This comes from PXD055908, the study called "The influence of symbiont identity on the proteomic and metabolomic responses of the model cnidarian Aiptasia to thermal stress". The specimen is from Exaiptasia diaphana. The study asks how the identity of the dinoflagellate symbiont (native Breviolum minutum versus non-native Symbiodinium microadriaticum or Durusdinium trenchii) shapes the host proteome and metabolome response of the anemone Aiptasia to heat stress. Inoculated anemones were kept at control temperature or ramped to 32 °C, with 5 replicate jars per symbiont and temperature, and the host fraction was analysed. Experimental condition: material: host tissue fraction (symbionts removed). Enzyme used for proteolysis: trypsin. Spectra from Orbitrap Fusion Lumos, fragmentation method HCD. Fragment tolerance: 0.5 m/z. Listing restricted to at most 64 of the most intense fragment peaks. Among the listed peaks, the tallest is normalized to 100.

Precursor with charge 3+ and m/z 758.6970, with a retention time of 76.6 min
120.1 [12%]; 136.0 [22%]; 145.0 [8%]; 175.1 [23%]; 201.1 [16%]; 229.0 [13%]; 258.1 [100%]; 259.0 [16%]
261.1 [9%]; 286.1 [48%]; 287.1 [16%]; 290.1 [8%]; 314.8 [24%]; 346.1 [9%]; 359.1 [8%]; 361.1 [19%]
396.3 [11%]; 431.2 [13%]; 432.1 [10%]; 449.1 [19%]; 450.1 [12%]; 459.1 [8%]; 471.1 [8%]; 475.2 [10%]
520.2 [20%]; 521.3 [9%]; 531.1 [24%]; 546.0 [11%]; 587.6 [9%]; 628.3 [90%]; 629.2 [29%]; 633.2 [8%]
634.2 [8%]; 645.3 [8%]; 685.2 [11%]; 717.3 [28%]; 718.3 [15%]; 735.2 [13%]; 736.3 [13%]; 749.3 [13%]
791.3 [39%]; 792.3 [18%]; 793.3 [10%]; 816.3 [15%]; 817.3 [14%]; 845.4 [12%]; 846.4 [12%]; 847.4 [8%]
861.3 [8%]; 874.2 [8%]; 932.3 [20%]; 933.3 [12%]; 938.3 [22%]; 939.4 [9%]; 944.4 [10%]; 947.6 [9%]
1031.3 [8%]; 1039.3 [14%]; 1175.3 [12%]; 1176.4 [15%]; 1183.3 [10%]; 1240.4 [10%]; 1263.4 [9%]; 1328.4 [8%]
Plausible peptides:
1. D[+57.0215]LYANTVLSGGSTM[+15.9949]YPGIADR: weak
2. [+57.0215]-DLYANTVLSGGSTM[+15.9949]YPGIADR: very weak
Observed mass: 2273.069 Da
Annotation, taking the likeliest candidate: 175.1 -> y1; 290.1 -> y2; 361.1 -> y3; 531.1 -> y5; 628.3 -> y6; 314.8 -> y6 2+; 791.3 -> y7; 396.3 -> y7 2+; 938.3 -> y8; 1039.3 -> y9; 1183.3 -> y11; 1240.4 -> y12; 286.1 -> b2; 449.1 -> b3; 520.2 -> b4; 634.2 -> b5; 735.2 -> b6; 431.2 -> b3-H2O; 717.3 -> b6-H2O; 816.3 -> b7-H2O; 145.0 -> a1; 258.1 -> a2; 136.0 -> imm Y; 521.3 -> b4 M+1; 629.2 -> y6 M+1; 718.3 -> b6-H2O M+1; 792.3 -> y7 M+1; 939.4 -> y8 M+1